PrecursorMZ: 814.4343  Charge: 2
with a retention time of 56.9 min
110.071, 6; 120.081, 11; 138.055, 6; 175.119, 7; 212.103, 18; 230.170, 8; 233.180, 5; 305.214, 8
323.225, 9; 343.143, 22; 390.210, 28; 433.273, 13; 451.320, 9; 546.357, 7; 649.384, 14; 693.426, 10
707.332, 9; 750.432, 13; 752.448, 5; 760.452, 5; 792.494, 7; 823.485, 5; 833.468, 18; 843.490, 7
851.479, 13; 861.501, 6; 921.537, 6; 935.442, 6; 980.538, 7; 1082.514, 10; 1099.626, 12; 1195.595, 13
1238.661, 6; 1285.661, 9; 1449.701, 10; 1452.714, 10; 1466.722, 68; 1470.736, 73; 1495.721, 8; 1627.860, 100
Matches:
1) (+304.21)-QLFVETTDASGR - confident, 99%
Elemental formula: C64[13C]7H115N17[15N]2O24 | Calculated monoisotopic mass: 1626.8538 Da | Share of listed intensity explained: 40% | Cleavages seen: 7 of 11 | Protein's organism: Rattus norvegicus | Cleavage: one end was not made by the enzyme | Residues whose order the peaks leave open: T6-D8, A9-G11
Fragment ions: Imm-F at 120.081; y1 at 175.119; cleaved tag at 305.214; y4 at 390.210; b1 at 433.273; b2 at 546.357; b3 at 693.426; y7 at 707.332; b4 at 792.494; b5 at 921.537; y9 at 935.442; y10 at 1082.514; y11 at 1195.595; b8 at 1238.661; prec at 1627.860

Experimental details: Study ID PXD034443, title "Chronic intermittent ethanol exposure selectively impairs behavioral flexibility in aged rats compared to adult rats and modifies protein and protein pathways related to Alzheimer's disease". The biological material was derived from Rattus norvegicus. The sample was digested using trypsin. The measurements were made on Q Exactive HF.